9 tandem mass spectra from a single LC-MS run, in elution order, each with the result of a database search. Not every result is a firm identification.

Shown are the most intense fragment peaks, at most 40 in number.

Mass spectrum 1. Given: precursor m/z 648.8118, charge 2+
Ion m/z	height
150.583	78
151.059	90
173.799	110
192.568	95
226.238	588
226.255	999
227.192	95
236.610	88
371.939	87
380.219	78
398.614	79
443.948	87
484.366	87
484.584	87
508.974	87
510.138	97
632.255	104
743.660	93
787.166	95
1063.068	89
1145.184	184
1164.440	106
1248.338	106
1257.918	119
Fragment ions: no ion series assigned
Candidates, best first: not identified

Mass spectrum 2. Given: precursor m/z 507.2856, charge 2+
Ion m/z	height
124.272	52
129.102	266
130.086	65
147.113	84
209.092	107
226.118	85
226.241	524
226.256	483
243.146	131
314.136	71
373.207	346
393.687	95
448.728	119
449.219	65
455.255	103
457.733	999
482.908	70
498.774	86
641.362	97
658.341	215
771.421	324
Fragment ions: 147.113 (y1 +K) | 373.207 (y3 +PE) | 658.341 (y6 +GLD) | 771.421 (y7 +L) | 243.146 (b2 +NK) | 641.362 (b6) | 129.102 (y1-H2O) | 130.086 (y1-NH3) | 226.118 (b2-NH3) | 498.774 (parent-NH3++)
Candidates, best first:
- NKLGLDPEK | 85%
- something unlisted | 15%
Chemical formula: C44H76N12O15; Explained intensity: 39%; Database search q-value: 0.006

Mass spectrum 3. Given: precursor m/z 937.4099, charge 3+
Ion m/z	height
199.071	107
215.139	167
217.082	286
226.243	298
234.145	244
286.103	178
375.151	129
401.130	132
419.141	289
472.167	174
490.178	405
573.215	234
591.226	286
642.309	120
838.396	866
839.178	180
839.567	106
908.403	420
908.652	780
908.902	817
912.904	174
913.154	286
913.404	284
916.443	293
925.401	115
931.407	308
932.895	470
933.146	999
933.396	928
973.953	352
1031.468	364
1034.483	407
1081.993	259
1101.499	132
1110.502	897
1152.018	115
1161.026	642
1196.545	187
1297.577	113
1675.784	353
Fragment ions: no ion series assigned
Candidates, best first: unidentified

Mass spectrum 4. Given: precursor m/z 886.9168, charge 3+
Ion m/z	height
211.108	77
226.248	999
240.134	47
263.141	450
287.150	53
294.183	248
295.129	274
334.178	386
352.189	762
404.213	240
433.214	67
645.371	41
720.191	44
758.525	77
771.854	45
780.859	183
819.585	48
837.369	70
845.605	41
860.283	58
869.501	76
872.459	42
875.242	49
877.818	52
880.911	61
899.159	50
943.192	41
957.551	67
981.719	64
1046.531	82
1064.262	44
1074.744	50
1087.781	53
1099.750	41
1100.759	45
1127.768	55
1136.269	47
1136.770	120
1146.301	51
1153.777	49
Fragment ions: no ion series assigned
Candidates, best first: unknown

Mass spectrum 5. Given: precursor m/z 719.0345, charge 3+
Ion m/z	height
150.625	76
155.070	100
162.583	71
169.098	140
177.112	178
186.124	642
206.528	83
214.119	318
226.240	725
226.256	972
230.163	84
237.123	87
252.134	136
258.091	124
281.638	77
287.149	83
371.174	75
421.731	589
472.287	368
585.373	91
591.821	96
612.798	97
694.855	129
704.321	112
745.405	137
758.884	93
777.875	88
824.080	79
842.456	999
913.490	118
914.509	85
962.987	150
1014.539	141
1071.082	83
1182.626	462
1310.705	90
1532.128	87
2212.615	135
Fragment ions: no ion series assigned
Candidates, best first: no reliable match

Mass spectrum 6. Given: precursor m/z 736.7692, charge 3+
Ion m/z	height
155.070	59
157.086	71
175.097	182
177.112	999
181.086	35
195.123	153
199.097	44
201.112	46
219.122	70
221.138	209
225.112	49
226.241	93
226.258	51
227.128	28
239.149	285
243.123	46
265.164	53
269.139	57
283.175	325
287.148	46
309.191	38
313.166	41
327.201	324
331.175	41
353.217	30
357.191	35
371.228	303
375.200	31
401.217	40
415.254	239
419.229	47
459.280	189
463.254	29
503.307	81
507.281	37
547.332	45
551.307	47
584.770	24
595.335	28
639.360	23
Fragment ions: no ion series assigned
Candidates, best first: none found

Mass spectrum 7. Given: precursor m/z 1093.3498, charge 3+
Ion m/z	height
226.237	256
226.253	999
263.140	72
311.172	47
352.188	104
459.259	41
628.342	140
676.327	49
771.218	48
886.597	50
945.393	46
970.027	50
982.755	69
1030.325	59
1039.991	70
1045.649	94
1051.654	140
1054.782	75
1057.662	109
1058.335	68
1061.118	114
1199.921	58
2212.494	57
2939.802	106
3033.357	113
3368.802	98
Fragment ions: no ion series assigned
Candidates, best first: not identified

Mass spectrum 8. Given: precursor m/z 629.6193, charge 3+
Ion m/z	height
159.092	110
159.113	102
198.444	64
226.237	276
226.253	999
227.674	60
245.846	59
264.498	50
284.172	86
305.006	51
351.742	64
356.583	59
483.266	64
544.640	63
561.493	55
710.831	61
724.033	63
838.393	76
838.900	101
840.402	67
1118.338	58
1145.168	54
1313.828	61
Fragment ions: no ion series assigned
Candidates, best first: no reliable match

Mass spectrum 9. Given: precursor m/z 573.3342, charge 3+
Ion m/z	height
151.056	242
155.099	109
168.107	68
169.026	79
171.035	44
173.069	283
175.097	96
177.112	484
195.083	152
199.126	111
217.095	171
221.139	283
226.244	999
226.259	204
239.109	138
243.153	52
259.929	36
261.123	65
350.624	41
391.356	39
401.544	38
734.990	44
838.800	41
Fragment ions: no ion series assigned
Candidates, best first: unidentified

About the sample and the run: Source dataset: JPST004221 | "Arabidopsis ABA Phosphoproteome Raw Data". The sample comes from Arabidopsis thaliana. Phosphopeptides enriched by HAMMOC (hydroxy acid-modified metal oxide chromatography); label-free quantification by data-dependent acquisition on a Q Exactive. Digest: trypsin. Acquired on Q Exactive with HCD.